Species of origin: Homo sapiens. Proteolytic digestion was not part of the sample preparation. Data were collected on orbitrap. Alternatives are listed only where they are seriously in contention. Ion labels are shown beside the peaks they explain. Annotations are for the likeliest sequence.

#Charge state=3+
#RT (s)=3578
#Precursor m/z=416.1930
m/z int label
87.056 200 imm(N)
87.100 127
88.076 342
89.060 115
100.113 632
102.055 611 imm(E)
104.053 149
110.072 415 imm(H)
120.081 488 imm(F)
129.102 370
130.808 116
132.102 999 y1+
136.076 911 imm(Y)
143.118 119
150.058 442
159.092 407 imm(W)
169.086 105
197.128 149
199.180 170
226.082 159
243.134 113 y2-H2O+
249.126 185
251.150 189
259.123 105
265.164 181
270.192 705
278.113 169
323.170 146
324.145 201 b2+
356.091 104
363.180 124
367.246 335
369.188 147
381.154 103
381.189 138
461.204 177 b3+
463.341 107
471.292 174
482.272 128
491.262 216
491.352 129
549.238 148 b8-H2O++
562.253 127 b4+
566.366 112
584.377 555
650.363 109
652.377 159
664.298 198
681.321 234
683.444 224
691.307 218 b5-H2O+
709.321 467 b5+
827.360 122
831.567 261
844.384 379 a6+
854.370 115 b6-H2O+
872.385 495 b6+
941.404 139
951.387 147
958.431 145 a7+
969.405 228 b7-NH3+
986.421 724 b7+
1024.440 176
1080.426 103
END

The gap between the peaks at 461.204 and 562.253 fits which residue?
They sit 101.049 apart, and that matches threonine (T) (residue mass 101.048).

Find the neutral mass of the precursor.
The calculation (m/z − 1.00728) × 3 returns 1245.557 Da.

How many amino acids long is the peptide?
9 residues long.

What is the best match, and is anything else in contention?
WHHTFYNEL
How sure: secure